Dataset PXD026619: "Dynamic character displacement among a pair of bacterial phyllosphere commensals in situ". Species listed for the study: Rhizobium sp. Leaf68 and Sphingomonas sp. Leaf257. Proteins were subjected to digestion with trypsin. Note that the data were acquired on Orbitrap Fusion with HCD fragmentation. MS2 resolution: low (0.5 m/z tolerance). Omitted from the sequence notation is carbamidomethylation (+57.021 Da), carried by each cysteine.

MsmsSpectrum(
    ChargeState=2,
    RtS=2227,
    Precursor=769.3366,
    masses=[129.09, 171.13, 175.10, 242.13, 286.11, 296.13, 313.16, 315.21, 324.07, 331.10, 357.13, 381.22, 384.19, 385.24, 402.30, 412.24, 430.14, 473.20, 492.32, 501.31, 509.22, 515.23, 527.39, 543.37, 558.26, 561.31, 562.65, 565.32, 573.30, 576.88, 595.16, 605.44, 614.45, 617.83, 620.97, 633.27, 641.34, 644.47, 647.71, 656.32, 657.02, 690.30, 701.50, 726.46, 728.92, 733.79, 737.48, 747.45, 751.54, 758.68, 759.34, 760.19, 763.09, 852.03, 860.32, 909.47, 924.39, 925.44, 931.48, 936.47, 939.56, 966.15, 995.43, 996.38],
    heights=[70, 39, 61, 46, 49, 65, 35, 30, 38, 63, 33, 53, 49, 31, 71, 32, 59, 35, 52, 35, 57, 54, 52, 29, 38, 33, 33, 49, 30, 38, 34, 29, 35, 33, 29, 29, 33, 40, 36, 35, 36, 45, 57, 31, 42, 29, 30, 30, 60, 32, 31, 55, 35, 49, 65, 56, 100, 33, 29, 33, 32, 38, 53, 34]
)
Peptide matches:
  AGSDVIAPSDM[Oxidation]MDGR: tentative
  AGSDVIAPSDMM[Oxidation]DGR: tentative
The peaks do not settle the modification site.
Fragment matches, taking the likeliest candidate: 924.39 (y8), 129.09 (b2), 331.10 (b4), 175.10 (y1), 430.14 (b5), 760.19 (precursor-18(2+)), 995.43 (y9), 313.16 (b4-18), 996.38 (y9 M+1), 925.44 (y8 M+1), 543.37 (b6), 733.79 (y14(2+))